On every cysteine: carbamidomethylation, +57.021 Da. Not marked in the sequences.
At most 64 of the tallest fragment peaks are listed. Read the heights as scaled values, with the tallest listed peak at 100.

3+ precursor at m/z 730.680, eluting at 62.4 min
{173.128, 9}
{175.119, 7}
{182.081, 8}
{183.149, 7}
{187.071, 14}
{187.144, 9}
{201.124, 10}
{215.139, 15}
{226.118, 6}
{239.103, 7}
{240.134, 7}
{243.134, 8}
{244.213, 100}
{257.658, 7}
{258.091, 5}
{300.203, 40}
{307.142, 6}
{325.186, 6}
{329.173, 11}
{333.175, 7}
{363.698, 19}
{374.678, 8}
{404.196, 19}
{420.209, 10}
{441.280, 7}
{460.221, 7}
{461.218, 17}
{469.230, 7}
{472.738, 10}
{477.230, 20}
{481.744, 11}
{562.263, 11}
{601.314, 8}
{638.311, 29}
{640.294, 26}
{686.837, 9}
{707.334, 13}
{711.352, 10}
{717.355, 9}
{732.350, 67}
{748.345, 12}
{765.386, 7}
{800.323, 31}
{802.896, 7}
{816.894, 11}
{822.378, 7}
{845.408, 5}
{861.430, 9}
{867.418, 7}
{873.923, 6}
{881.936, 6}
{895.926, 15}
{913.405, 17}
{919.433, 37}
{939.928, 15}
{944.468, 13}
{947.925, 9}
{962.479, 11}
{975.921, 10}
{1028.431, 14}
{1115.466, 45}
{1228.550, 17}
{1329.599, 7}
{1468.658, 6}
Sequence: KQALCM[Oxidation]LTISDLCYGSGEK [almost certain, 99%]
Modified residues: oxidation on M6
Formula: C91H152N24O32S3
Theoretical neutral mass: 2189.0167 Da
Share of listed intensity explained: 35%
Backbone bonds with an ion: 13 of 18
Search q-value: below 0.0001
From protein: Purine nucleoside phosphorylase, putative (EHI_130960, C4LXG4)
Residues: 198-216
Protein's organism: Entamoeba histolytica
Precursor neutral mass: 2189.018 Da
Stretches of unproven order: K1-L4, G17-K19
Assigned peaks:
333.175,y3
420.209,y4
477.230,y5
640.294,y6
800.323,y7
913.405,y8
1028.431,y9
1115.466,y10
1228.550,y11
1329.599,y12
441.280,b4
601.314,b5
748.345,b6
374.678,b6²⁺
861.430,b7
962.479,b8
481.744,b8²⁺
240.134,b2-NH3
944.468,b8-H2O
472.738,b8-H2O²⁺
300.203,a3

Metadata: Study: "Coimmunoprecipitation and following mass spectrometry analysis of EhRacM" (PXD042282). Organism of origin: Entamoeba histolytica HM-1:IMSS. Recorded for this sample: strain: HM-1:IMSS; material: trophozoites; genotype: HA-EhRacM overexpression; treatment: DSP crosslinking; medium: BIS medium; extract: anti-HA co-immunoprecipitation eluate. Cleaved with trypsin. Instrument of acquisition: Orbitrap Fusion Lumos.